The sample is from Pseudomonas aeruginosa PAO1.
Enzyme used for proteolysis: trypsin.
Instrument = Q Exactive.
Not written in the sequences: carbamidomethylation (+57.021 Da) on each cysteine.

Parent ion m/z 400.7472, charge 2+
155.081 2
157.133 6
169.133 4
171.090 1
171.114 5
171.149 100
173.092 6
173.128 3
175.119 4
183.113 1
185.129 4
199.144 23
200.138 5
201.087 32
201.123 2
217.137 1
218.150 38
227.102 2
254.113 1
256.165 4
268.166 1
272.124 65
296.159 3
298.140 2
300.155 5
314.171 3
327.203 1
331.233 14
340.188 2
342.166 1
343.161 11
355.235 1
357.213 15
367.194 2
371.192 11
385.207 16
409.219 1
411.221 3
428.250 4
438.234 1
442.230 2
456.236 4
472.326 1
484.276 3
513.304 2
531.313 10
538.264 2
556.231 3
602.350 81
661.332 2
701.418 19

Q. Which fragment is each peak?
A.
internal AI-CO 157.133
internal VA 171.114
a2 171.149
internal AE-CO 173.092
internal AI 185.129
b2 199.144
y2-H2O 200.138
internal AE 201.087
y2-NH3 201.123
y2 218.150
internal AEA-H2O 254.113
internal AIA 256.165
internal AEA 272.124
internal EAI-H2O 296.159
internal VAE 300.155
internal EAI 314.171
y3 331.233
internal VAEA 371.192
internal AEAI 385.207
y5-H2O 513.304
y5 531.313
y6 602.350
y7 701.418

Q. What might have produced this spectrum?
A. VVAEAIAK, 0.98